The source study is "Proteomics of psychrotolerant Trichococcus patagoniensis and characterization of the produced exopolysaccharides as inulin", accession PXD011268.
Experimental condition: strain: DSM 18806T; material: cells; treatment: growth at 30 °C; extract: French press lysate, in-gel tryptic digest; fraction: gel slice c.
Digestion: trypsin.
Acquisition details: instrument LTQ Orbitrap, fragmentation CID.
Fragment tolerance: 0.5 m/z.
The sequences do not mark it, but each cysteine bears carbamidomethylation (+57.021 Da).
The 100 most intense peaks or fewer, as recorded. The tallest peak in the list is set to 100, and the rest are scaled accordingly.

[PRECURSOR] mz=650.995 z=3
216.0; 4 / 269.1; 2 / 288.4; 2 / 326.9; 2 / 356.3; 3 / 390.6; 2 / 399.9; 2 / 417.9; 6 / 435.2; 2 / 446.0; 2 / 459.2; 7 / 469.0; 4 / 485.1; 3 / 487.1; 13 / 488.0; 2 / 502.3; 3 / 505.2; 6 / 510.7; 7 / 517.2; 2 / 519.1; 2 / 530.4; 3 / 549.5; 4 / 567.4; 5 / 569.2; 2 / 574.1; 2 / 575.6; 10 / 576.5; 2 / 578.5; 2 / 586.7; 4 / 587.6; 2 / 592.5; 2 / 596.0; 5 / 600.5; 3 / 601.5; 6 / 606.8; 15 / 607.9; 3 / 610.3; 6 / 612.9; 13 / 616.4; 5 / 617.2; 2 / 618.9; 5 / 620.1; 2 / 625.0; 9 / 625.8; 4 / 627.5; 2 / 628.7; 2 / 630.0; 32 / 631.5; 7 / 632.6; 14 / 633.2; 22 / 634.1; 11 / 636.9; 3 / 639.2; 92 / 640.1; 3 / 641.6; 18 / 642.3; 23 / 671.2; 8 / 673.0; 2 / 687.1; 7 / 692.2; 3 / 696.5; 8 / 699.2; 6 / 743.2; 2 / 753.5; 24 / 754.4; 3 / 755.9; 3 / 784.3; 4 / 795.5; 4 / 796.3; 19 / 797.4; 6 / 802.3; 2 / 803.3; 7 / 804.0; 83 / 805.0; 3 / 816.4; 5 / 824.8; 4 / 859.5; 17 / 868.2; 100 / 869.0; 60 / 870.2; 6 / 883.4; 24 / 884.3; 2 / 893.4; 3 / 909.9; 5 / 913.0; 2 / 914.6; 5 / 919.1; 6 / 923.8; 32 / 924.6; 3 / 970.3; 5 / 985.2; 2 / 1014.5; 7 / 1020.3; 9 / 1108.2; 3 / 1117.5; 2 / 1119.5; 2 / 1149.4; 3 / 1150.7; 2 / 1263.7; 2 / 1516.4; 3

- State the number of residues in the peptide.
  Residues: 17.

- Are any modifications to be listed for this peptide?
  None.

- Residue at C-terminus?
  Lysine [K].

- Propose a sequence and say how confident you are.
  NTETNEIEGFEIDIAKK
Reliability: secure, 99%

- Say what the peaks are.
  216.0 = b2, 575.6 = y10++, 633.2 = b11++, 671.2 = b6-H2O, 696.5 = y12++, 753.5 = y13++, 802.3 = b7, 804.0 = y14++, 816.4 = y7, 859.5 = y15-H2O++, 868.2 = y15++, 919.1 = y16++, 1020.3 = y9, 1117.5 = b10-H2O

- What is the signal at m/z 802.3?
  m/z 802.3 is due to b7, that is, the first 7 residues (NTETNEI), charge 1+.

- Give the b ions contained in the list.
  b2, b7 and b11.